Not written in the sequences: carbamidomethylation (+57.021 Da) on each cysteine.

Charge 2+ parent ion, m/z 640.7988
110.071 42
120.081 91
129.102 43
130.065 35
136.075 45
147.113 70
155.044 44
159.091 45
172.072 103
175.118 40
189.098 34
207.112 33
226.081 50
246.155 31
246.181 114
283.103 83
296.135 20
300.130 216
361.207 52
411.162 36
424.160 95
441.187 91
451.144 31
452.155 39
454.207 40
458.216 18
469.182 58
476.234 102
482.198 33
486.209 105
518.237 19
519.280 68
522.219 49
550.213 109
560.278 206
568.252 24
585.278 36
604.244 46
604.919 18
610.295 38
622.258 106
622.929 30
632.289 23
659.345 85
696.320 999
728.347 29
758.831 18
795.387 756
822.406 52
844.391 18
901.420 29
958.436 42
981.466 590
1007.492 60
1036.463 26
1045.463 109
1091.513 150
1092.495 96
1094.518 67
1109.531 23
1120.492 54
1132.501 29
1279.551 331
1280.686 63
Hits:
* GNQWVGYDDVK | confident, 99%
PTMs: none | Calculated mass: 1279.5833 Da | Backbone bonds with an ion: 8 of 10 | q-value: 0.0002 | Organism: Homo sapiens | Precursor neutral mass: 1279.583 Da | Order taken from the database: G1-N2, G6-Y7
Identified fragments: 129.102 (y_1-H2O), 136.075 (immonium Y), 147.113 (y_1), 155.044 (b_2-NH3), 159.091 (immonium W), 172.072 (b_2), 246.181 (y_2), 283.103 (b_3-NH3), 300.130 (b_3), 361.207 (y_3), 451.144 (int(GYDD)), 458.216 (a_4), 469.182 (b_4-NH3), 476.234 (y_4), 486.209 (b_4), 568.252 (b_5-NH3), 585.278 (b_5), 632.289 (precursor-NH3 2+), 696.320 (y_6), 795.387 (y_7), 981.466 (y_8), 1091.513 (y_9-H2O), 1092.495 (y_9-NH3), 1109.531 (y_9)

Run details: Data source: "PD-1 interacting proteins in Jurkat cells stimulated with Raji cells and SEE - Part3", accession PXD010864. The sample was taken from Homo sapiens. Experimental condition: strain: Jurkat T cells with Raji B cells; material: cell lysate; extract: Strep-Tactin affinity purification of PD-1 complexes. Proteolytic enzyme: trypsin. Instrument: Orbitrap Fusion Lumos. The software merged each recognised isotope cluster into one peak at charge 1.